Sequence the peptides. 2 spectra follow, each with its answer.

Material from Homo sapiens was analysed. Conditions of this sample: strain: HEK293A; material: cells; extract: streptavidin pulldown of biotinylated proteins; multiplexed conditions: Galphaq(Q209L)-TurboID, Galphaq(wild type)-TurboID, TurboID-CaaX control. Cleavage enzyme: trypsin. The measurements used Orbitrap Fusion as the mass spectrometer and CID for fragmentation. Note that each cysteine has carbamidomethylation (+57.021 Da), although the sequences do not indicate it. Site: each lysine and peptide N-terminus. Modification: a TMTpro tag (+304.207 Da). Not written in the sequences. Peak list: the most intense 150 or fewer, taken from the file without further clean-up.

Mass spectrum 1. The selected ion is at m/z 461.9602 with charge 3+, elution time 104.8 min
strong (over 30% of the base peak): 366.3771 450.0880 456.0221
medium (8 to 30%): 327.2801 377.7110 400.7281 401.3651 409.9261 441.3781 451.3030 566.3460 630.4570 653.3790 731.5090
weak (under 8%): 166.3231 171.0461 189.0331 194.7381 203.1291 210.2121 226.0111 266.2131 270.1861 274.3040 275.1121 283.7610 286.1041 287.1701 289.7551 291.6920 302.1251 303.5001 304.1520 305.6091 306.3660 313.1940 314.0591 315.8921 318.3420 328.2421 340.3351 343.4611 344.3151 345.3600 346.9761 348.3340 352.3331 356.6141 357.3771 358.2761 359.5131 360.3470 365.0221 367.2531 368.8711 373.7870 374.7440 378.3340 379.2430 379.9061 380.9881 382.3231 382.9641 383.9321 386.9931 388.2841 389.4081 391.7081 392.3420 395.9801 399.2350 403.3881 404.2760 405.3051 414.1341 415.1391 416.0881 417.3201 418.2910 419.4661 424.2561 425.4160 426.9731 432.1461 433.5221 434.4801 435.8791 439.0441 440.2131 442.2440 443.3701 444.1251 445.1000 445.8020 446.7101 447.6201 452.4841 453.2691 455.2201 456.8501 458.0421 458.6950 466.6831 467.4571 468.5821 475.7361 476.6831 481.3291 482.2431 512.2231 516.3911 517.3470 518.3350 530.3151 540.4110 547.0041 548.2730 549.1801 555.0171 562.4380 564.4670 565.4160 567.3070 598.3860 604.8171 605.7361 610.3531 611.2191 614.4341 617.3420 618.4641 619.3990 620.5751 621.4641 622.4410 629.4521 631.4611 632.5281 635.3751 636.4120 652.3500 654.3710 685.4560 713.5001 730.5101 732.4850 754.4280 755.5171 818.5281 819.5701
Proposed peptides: {"VLLTSDK": "almost certain, 99%"}
Modified residues: only the fixed ones | Chemical formula: C50[13C]14H112N10[15N]4O18 | Theoretical neutral mass: 1382.8630 Da | Taxon: Homo sapiens
Annotation: [(377.71, "y4++"), (404.28, "b1+"), (451.30, "y1+"), (517.35, "b2+"), (566.35, "y2+"), (630.46, "b3+"), (631.46, "b3+ isotope"), (635.38, "y3-H2O+"), (653.38, "y3+"), (654.37, "y3+ isotope"), (713.50, "b4-H2O+"), (731.51, "b4+"), (754.43, "y4+"), (818.53, "b5+")]

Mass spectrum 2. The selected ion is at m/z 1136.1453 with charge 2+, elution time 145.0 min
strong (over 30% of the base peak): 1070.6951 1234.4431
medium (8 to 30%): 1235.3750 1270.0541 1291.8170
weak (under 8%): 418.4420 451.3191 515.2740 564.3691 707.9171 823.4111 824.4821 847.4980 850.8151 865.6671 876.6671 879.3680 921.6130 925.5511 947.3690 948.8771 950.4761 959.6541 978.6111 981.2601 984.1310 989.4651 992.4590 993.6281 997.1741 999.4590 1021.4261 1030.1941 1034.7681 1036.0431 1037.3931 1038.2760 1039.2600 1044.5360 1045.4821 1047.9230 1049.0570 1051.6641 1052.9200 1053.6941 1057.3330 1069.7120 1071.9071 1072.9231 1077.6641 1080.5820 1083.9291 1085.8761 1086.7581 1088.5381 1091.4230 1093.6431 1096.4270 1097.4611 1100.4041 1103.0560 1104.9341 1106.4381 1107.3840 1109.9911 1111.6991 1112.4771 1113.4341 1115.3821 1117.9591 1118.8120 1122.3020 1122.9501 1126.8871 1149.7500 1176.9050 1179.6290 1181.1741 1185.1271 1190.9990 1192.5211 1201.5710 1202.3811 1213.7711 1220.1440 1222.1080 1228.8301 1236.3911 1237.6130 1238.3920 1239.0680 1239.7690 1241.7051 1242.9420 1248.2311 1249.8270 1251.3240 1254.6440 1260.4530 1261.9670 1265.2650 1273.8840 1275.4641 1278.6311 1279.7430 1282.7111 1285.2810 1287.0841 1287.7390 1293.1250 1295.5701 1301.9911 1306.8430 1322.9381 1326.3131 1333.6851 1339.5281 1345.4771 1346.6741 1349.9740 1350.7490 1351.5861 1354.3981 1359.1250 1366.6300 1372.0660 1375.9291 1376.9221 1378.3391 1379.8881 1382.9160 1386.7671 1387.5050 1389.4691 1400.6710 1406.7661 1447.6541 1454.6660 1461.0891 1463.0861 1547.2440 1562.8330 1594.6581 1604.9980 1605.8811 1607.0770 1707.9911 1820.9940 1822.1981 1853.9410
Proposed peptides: {"ISCSIQEDLPFLLK": "highly likely, 90%"}
Modified residues: only the fixed ones | Chemical formula: C91[13C]14H173N19[15N]4O29S | Theoretical neutral mass: 2270.2841 Da
Annotation: [(451.32, "y1+"), (847.50, "b5-H2O+"), (921.61, "y5+"), (1149.75, "y7+"), (1237.61, "b8+"), (1333.69, "b9-NH3+"), (1820.99, "b13+"), (1853.94, "y13+")]